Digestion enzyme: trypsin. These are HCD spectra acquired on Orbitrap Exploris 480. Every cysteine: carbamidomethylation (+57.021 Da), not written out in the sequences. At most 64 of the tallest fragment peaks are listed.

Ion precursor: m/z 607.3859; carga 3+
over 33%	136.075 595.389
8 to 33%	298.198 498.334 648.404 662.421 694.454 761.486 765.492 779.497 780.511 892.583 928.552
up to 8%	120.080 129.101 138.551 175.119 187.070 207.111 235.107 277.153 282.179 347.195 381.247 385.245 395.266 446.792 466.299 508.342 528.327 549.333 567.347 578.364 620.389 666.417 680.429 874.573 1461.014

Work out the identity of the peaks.
mz,ion
136.075,Imm-Y
175.119,y1
207.111,YA-CO internal
235.107,YA internal
277.153,IY internal
282.179,b3
298.198,y5 2+
385.245,IATV internal
395.266,b4
466.299,PAIIA internal
498.334,y4
508.342,b5
567.347,PAIIAT internal
578.364,y5-NH3
595.389,y5
662.421,b7-H2O
680.429,b7
694.454,y6
761.486,b8-H2O
765.492,y7
779.497,b8
874.573,b9-H2O
892.583,b9
928.552,y8

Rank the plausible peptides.
1. IPAIIATVIYAVPPLIR: 99%

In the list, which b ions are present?
b3, b4, b5, b7, b8 and b9.

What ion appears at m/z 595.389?
The annotation at m/z 595.389 is y5, which stands for the last 5 residues (PPLIR), charge 1+.

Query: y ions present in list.
y1, y4, y5, y6, y7 and y8.